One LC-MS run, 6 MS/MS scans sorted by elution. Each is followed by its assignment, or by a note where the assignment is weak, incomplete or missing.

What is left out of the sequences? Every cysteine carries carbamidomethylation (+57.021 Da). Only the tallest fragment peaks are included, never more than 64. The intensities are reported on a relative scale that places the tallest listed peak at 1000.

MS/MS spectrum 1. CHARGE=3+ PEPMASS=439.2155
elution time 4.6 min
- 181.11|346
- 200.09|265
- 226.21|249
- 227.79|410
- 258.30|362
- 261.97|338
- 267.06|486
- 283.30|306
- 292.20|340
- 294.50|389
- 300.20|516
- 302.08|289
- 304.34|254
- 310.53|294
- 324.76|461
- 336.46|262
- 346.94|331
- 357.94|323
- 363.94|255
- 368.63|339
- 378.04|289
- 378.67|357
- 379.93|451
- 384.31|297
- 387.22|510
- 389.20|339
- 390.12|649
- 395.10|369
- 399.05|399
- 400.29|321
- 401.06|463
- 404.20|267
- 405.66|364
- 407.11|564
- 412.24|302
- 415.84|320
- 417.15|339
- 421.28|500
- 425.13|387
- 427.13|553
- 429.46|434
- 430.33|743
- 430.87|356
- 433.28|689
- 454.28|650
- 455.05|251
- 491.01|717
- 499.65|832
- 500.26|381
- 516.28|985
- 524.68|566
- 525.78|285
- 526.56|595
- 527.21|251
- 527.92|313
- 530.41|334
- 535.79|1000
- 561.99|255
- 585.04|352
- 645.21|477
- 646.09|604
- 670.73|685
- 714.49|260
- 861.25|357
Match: RTEEESEHAVK at M+1
Est. probability: 99%
Other candidates: none
Calculated mass: 1313.6212 Da
Stretches of unproven order: R1-E3, A9-V10
Identified fragments: 292.20: y5++ | 310.53: y8+++ | 387.22: b3+ | 454.28: y4+ | 499.65: b8++ | 516.28: b4+ | 585.04: b10++ | 645.21: b5+

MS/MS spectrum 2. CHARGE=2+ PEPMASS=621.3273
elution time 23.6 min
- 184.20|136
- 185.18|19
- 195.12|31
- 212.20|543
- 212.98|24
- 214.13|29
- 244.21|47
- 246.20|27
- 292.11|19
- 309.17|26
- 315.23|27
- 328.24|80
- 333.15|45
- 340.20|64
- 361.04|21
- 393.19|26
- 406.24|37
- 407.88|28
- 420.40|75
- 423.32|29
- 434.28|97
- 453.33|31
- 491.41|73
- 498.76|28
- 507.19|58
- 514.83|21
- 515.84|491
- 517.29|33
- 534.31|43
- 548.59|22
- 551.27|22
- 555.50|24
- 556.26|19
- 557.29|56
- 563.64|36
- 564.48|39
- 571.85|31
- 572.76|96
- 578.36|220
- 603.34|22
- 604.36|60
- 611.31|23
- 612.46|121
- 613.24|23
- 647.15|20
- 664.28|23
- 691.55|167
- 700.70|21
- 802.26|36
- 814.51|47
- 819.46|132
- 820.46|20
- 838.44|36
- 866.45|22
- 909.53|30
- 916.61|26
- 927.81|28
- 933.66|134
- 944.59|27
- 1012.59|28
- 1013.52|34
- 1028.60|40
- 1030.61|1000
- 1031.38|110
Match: PNPNQISASSVK
Est. probability: 99%
Other candidates: none
Calculated mass: 1240.6412 Da
Stretches of unproven order: V11-K12
Identified fragments: 184.20: a2+ | 195.12: b2-NH3+ | 212.20: b2+ | 246.20: y2+ | 309.17: b3+ | 315.23: y3-H2O+ | 333.15: y3+ | 406.24: b4-NH3+ | 420.40: y4+ | 423.32: b4+ | 491.41: y5+ | 515.84: y10++ | 534.31: b5-NH3+ | 551.27: b5+ | 572.76: y11++ | 578.36: y6+ | 612.46: precursor-H2O++ | 664.28: b6+ | 691.55: y7+ | 819.46: y8+ | 820.46: y8+ iso1 | 909.53: b9+ | 916.61: y9-NH3+ | 933.66: y9+ | 1012.59: y10-H2O+ | 1013.52: y10-NH3+ | 1030.61: y10+

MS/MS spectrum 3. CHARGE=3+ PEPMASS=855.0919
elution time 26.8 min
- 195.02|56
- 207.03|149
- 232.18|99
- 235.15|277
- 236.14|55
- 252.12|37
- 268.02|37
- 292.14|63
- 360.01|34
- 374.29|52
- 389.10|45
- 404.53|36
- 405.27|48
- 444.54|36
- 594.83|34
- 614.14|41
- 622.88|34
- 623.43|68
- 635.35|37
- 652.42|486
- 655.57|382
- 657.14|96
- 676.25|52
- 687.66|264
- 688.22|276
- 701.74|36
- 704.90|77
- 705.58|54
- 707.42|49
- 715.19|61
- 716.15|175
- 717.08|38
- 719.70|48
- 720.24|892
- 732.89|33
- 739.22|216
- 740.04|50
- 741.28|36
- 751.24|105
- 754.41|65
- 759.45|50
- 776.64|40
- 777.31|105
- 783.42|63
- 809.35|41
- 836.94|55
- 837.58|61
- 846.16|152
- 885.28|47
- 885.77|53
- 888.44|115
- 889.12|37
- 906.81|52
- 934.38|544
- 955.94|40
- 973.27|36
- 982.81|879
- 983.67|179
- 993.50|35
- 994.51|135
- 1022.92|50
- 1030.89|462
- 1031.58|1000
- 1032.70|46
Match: AYLGPPPPPHQGPPMHHVPGHEGR at M+1
Est. probability: 98%
Other candidates: none
Calculated mass: 2561.2499 Da
Stretches of unproven order: A1-Y2, H10-P13, P14-H16, P19-E22, G23-R24
Identified fragments: 232.18: y2+ | 235.15: b2+ | 405.27: b4+ | 635.35: y6-NH3+ | 652.42: y6+ | 655.57: b13++ | 687.66: y19+++ | 720.24: y20+++ | 739.22: y21+++ | 751.24: y7+ | 836.94: y15++ | 888.44: y8+ | 934.38: y17++ | 982.81: y18++ | 1030.89: y19++

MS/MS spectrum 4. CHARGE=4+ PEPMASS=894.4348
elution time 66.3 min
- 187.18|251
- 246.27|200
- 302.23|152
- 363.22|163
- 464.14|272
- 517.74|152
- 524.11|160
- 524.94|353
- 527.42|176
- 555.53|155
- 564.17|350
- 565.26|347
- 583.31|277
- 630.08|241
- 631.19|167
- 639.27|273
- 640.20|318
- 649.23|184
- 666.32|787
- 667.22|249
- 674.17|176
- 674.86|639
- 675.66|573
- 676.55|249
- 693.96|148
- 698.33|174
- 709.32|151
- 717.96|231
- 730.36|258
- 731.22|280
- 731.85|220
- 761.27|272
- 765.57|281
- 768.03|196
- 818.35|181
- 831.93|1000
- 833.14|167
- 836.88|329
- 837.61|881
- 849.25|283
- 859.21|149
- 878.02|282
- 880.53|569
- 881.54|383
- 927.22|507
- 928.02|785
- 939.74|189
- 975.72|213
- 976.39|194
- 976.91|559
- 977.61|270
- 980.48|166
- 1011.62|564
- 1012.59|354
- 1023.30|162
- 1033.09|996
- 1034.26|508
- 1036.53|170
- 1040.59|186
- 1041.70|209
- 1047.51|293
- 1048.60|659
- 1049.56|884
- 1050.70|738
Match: TERPVN(+0.98)SAALSPNYDHVVLGGGQEAMDVTTTSTR
Est. probability: 40%
Other candidates: something else (60%)
Identified fragments: 363.22: y3+ | 464.14: y4+ | 583.31: b5+ | 649.23: y6-NH3+ | 666.32: y6+ | 667.22: y6+ iso1 | 698.33: b6+ | 765.57: y7+ | 831.93: b24+++ | 880.53: y8+ | 881.54: y8+ iso1 | 927.22: b17++ | 976.91: b18++ | 980.48: y19++ | 1011.62: y9+ | 1012.59: y9+ iso1 | 1033.09: b19++ | 1040.59: b10+

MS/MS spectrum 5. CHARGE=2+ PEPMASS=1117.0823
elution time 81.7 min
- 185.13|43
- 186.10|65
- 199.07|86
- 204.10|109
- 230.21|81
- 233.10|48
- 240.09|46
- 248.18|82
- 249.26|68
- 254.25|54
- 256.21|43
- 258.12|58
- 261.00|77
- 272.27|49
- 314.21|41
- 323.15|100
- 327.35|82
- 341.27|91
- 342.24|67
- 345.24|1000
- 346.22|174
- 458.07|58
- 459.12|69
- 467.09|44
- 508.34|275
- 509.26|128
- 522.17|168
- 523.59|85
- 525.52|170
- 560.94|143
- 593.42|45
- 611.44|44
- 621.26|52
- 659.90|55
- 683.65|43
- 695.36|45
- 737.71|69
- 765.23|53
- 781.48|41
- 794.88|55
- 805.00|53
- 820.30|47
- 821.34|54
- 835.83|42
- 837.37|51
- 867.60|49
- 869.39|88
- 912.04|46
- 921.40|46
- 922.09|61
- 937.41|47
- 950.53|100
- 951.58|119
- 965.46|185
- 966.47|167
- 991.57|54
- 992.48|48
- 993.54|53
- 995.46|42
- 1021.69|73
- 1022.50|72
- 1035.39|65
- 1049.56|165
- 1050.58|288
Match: RYSDLTTLVAFPSSSVYPTK at M+1
Est. probability: 99%
Other candidates: none
Calculated mass: 2231.1474 Da
Stretches of unproven order: R1-D4, L5-T7, P12-S13, S14-V16, T19-K20
Identified fragments: 230.21: y2-H2O+ | 248.18: y2+ | 345.24: y3+ | 508.34: y4+ | 509.26: y4+ iso1 | 522.17: b4+ | 560.94: b10++ | 781.48: y7+ | 837.37: b7+ | 950.53: b8+ | 965.46: y9+ | 1049.56: b9+

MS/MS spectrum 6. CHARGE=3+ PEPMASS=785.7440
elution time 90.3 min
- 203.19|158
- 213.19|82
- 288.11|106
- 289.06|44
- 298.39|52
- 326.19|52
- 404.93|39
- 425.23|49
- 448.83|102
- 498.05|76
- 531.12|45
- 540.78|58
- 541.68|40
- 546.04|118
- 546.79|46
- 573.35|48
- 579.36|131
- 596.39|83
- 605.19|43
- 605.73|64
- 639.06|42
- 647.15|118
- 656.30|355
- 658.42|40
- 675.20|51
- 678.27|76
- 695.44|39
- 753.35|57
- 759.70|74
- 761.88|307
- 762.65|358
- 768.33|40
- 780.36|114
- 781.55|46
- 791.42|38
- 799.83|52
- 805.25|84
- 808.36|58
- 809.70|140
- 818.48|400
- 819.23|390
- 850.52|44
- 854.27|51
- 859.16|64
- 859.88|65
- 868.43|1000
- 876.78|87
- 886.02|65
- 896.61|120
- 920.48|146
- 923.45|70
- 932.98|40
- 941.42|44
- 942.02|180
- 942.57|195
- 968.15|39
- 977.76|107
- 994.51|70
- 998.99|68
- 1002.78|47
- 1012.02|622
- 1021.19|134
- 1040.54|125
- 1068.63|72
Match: RGIHCAIDASQTPDIVFASILA
Est. probability: 99%
Other candidates: none
Calculated mass: 2354.2053 Da
Cleavage: one end was not made by the enzyme
Stretches of unproven order: R1-I7, S10-T12, P13-D14, A18-I20, L21-A22
Identified fragments: 203.19: y2+ | 546.04: b15+++ | 579.36: b16+++ | 596.39: b11-H2O++ or a5+ | 656.30: b12++ | 678.27: b6-NH3+ | 761.88: b14++ | 791.42: b7-NH3+ | 808.36: b7+ | 818.48: b15++ | 868.43: b16++ | 923.45: b8+ | 941.42: b17++ | 994.51: b9+

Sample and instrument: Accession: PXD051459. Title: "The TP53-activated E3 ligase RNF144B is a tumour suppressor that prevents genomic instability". organism=Mus musculus. Conditions of this sample: material: oncogene-expressing (E1A, HRas G12V) mouse embryonic fibroblasts; genotype: Rnf144b knockdown (shRNA); medium: DMEM with 10% FBS. Digestion: trypsin. Note that the data were acquired on Orbitrap Eclipse with HCD fragmentation. Fragment masses are of low resolution, good to about 0.5 m/z.